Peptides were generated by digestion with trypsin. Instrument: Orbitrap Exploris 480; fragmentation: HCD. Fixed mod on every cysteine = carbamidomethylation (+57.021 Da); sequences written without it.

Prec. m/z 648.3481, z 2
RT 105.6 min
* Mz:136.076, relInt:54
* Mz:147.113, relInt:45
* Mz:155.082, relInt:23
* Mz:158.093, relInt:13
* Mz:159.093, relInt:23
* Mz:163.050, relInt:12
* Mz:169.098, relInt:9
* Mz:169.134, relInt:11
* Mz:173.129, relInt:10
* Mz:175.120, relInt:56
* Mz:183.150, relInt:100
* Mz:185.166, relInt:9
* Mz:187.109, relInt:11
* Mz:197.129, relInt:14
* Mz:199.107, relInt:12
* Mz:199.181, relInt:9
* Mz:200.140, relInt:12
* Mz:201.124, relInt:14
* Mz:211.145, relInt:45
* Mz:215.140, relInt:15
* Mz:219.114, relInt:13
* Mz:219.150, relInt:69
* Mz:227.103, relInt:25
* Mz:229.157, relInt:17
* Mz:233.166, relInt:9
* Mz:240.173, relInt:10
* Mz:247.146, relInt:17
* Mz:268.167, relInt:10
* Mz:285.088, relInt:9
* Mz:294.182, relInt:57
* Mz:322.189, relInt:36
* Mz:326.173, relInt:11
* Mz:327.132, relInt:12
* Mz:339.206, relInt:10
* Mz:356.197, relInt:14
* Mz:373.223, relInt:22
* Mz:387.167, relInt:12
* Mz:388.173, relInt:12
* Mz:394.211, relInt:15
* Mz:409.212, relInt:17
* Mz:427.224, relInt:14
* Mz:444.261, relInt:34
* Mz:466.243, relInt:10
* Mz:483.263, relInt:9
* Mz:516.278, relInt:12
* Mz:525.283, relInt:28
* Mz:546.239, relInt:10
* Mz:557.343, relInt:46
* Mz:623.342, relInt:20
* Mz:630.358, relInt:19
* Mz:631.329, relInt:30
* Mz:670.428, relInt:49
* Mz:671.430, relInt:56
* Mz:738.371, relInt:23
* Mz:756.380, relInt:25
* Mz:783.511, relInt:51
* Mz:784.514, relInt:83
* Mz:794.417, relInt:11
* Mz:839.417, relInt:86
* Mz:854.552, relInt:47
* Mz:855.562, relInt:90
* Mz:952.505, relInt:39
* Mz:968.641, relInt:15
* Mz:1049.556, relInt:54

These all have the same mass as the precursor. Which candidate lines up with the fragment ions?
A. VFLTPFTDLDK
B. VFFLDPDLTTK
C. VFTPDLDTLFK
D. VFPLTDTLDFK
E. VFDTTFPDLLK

The peptide is VFPLTDTLDFK (D).

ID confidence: confident
Peak labels: 147.113 -> y1 | 219.150 -> a2 | 247.146 -> b2 | 294.182 -> y2 | 409.212 -> y3 | 427.224 -> int PLTD | 516.278 -> y9-H2O²⁺ | 525.283 -> y9²⁺ | 623.342 -> y5 | 738.371 -> y6 | 839.417 -> y7 | 952.505 -> y8 | 1049.556 -> y9
Probable second peptide in the scan: GDGPIALILAPTR/2 at m/z 647.39, with 175.120 -> y1 | 327.132 -> b4 | 373.223 -> y3 | 444.261 -> y4 | 557.343 -> y5 | 670.428 -> y6 | 783.511 -> y7 | 854.552 -> y8